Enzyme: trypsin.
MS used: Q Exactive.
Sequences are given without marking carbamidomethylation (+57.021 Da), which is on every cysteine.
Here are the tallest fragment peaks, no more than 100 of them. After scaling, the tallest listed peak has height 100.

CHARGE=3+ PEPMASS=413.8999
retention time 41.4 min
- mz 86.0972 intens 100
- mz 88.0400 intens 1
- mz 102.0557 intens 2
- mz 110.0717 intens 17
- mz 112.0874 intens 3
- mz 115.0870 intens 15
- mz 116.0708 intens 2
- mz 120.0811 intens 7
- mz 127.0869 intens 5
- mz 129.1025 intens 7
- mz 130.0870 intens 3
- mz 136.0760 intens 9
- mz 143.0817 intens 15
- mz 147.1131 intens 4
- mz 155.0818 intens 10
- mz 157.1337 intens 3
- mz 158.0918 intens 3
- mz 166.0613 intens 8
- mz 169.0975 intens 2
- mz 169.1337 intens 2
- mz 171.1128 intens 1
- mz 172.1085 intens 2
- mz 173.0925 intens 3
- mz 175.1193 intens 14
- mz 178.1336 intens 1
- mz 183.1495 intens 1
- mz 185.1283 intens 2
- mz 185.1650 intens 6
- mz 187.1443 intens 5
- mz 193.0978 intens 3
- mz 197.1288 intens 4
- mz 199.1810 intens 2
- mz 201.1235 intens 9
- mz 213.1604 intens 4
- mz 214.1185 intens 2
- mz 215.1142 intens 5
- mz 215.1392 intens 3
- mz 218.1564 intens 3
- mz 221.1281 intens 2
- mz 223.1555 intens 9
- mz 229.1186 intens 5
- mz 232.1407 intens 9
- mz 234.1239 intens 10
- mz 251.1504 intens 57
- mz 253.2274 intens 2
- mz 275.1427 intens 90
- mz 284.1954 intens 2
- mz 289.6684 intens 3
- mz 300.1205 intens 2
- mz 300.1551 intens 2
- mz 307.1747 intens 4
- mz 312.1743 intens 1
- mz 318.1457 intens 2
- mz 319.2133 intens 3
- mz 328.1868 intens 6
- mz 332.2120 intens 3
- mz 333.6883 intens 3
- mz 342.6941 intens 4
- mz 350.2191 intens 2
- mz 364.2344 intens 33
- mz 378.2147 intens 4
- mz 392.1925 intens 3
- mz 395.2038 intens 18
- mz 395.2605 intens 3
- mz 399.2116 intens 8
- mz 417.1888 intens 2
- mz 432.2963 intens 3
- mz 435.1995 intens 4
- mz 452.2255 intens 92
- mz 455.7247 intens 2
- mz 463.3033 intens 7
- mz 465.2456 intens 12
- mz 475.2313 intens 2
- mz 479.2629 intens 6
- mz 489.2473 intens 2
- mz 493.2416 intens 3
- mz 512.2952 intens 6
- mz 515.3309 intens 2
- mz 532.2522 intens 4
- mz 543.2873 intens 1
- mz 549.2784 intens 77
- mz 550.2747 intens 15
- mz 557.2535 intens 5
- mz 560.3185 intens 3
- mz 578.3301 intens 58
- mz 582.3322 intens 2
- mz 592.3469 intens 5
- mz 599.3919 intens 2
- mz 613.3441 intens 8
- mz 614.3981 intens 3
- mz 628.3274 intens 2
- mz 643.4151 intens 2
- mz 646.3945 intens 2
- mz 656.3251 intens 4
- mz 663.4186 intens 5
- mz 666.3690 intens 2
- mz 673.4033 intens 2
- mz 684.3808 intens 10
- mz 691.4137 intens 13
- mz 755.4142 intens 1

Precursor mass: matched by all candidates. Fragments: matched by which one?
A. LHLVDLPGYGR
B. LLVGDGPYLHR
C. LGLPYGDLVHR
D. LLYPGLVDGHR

Candidate A, LHLVDLPGYGR. Series b and y, matched ions: 12 for A, 2 for B, 4 for C and 2 for D.

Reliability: 99%
Marked peaks: 175.1193 is y1, 232.1407 is y2, 395.2038 is y3, 452.2255 is y4, 549.2784 is y5, 275.1427 is y5^2+, 251.1504 is b2, 364.2344 is b3, 463.3033 is b4, 578.3301 is b5, 289.6684 is b5^2+, 691.4137 is b6, 158.0918 is y1-17, 215.1142 is y2-17, 435.1995 is y4-17, 532.2522 is y5-17, 560.3185 is b5-18, 673.4033 is b6-18, 223.1555 is a2, 663.4186 is a6, 127.0869 is internal-PG-28, 155.0818 is internal-PG, 185.1650 is internal-LV-28, 201.1235 is internal-DL-28, 213.1604 is internal-LV, 229.1186 is internal-DL, 318.1457 is internal-PGY, 328.1868 is internal-LVD, 350.2191 is internal-HLV, 465.2456 is internal-HLVD, 86.0972 is L/I immonium, 88.0400 is D immonium, 110.0717 is H immonium, 112.0874 is R-17 immonium, 136.0760 is Y immonium, 550.2747 is y5 M+1